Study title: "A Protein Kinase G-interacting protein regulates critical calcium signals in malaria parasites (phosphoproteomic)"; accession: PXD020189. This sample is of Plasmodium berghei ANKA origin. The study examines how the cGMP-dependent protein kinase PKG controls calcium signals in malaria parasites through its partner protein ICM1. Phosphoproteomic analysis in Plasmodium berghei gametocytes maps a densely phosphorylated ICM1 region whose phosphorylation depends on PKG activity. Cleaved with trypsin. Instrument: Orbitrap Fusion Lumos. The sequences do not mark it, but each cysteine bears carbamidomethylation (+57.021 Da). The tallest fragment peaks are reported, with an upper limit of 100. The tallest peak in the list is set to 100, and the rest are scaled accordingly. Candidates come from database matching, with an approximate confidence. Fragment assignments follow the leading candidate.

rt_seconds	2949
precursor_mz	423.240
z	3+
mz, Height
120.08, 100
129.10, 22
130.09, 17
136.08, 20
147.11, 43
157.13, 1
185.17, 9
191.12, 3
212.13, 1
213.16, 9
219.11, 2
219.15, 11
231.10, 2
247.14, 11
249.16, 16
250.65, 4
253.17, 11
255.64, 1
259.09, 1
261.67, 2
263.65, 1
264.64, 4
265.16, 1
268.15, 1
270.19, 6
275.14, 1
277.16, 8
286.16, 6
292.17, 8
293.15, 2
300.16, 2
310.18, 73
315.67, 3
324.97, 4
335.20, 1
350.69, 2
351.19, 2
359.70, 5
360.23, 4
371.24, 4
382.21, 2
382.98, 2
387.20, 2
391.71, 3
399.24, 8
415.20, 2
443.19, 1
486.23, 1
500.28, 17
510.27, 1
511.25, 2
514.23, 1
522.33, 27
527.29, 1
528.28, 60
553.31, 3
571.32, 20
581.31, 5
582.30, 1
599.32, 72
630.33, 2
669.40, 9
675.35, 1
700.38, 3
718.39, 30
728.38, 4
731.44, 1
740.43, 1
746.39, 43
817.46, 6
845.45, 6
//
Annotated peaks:
mz,ion
120.08,imm F
129.10,y1-H2O
130.09,y1-NH3
136.08,imm Y
147.11,y1
185.17,internal-VI-CO
191.12,b3-H2O^2
212.13,y3^2
213.16,internal-VI
219.11,internal-AF
219.15,internal-FV-CO
231.10,internal-EE-CO
247.14,internal-FV
249.16,internal-IY-CO
253.17,b2-NH3
255.64,b4-H2O^2
259.09,internal-EE
261.67,y4^2
264.64,b4^2
270.19,b2
277.16,internal-IY
292.17,y2-H2O
293.15,y2-NH3
300.16,b5^2
310.18,y2
335.20,y5^2
360.23,internal-FVI
371.24,a3
382.21,b3-NH3
399.24,b3
415.20,internal-REE
486.23,internal-REEA
500.28,a4
510.27,b4-H2O
511.25,b4-NH3
522.33,y4
528.28,b4
571.32,a5
581.31,b5-H2O
599.32,b5
669.40,y5
718.39,a6
728.38,b6-H2O
740.43,y6
746.39,b6
817.46,a7
845.45,b7
Proposed peptide: LREEAFVIYK
Confidence in the match: almost certain
Chemical formula: C60H94N14O16
Theoretical neutral mass: 1266.6972 Da
Bond coverage: 8 of 9
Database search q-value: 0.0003
Source protein: Clathrin heavy chain (PBANKA_1434700, A0A509ARS1)
Protein's organism: Plasmodium berghei
Neutral mass: 1266.698 Da
Order not fixed by the main ion series: L1-R2